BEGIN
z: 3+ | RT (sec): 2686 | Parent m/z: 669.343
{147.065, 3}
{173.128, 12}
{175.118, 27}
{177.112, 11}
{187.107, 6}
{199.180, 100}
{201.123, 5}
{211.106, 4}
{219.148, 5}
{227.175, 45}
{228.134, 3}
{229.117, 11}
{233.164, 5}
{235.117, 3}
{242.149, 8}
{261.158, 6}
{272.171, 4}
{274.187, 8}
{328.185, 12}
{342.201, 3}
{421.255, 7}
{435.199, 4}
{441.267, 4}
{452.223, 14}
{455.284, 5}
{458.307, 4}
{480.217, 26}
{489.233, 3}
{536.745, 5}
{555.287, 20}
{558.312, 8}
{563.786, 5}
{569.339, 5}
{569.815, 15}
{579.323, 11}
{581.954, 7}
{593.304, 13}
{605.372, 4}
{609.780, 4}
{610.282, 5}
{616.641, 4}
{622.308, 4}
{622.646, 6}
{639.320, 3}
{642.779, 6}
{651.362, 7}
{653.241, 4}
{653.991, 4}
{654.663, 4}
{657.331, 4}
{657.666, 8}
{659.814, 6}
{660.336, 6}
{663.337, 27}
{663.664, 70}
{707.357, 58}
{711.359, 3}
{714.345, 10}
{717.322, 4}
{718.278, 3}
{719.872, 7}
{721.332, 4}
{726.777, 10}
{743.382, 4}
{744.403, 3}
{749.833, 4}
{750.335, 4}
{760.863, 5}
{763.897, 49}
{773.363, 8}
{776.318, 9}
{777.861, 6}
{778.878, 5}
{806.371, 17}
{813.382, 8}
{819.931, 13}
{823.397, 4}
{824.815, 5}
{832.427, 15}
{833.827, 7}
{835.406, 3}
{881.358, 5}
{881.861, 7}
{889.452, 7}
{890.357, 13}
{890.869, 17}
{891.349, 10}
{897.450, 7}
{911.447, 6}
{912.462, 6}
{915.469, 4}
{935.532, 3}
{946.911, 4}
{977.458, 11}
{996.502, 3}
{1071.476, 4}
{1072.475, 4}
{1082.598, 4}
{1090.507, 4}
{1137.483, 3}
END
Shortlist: {"LS(+27.99)NHISSLFREDQIYR": "45%", "(+27.99)-LSNHISSLFREDQIYR": "45%", "none of these": "10%"}
The site of the modification is ambiguous.
Protein: Glucose-6-phosphate 1-dehydrogenase (G6PD, P11413)
Observed mass: 2005.007 Da
Ions assigned (best match): 175.12 [y1] | 201.12 [a2] | 211.11 [b2-H2O] | 229.12 [b2] | 452.22 [a4] | 480.22 [b4] | 555.29 [y13(3+)] | 563.79 [y8(2+)] | 579.32 [y4] | 593.30 [b5] | 663.34 [parent-H2O(3+)] | 663.66 [parent-NH3(3+)] | 707.36 [y11(2+)] | 714.35 [b12(2+)] | 750.34 [b7-NH3] | 763.90 [y12(2+)] | 806.37 [y6-NH3] | 823.40 [y6] | 832.43 [y13(2+)] | 889.45 [y14(2+)]

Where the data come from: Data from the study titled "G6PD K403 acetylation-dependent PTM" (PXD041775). The biological source of the sample is Homo sapiens. Sample details: strain: HEK293T; material: immunoprecipitated Flag-tagged G6PD (gel band); extract: anti-Flag immunoprecipitation, in-gel tryptic digest. Protein digestion was performed with trypsin. Mass spectrometer Q Exactive, fragmentation HCD.